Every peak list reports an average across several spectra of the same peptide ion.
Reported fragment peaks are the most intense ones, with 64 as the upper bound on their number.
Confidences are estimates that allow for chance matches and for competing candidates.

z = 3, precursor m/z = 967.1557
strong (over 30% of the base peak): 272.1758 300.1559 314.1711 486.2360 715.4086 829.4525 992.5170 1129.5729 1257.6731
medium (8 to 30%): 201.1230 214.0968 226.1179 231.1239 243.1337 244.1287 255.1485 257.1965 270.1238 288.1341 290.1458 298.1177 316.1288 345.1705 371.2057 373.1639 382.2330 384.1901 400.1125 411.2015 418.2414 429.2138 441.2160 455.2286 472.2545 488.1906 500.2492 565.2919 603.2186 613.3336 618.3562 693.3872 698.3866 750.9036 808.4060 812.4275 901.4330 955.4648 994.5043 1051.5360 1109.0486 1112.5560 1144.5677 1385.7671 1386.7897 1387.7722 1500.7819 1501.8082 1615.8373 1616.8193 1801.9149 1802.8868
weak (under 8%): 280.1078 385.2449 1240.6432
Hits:
1) ALEWLADIWWDDKKHYNPSLKDR [near certain, 99%]
Calculated monoisotopic mass: 2898.4453 Da
Cleavages seen: 16 of 22
Order not fixed by the main ion series: A1-E3, A6-I8, S19-L20, D22-R23
Ions assigned:
290.1458 y2 +DR
418.2414 y3 +K
618.3562 y5 +SL
715.4086 y6 +P
829.4525 y7 +N
992.5170 y8 +Y
1129.5729 y9 +H
565.2919 y9^2
1257.6731 y10 +K
1385.7671 y11 +K
693.3872 y11^2
1500.7819 y12 +D
750.9036 y12^2
808.4060 y13^2 +D
1801.9149 y14 +W
994.5043 y15^2 +W
314.1711 b3 +ALE
500.2492 b4 +W
613.3336 b5 +L
698.3866 y6-17
812.4275 y7-17
1112.5560 y9-17
1240.6432 y10-17
472.2545 a4
201.1230 internal-SL
243.1337 internal-LE
244.1287 internal-DK
257.1965 internal-KK
288.1341 internal-EW-28
298.1177 internal-EW-18
300.1559 internal-LAD
316.1288 internal-EW
345.1705 internal-WW-28
371.2057 internal-WLA
373.1639 internal-WW
411.2015 internal-LEW-18
429.2138 internal-LEW
486.2360 internal-WLAD
488.1906 internal-WWD
603.2186 internal-WWDD
1386.7897 y11 iso1
1387.7722 y11 iso2
1501.8082 y12 iso1

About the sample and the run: The spectra were recorded with HCD fragmentation.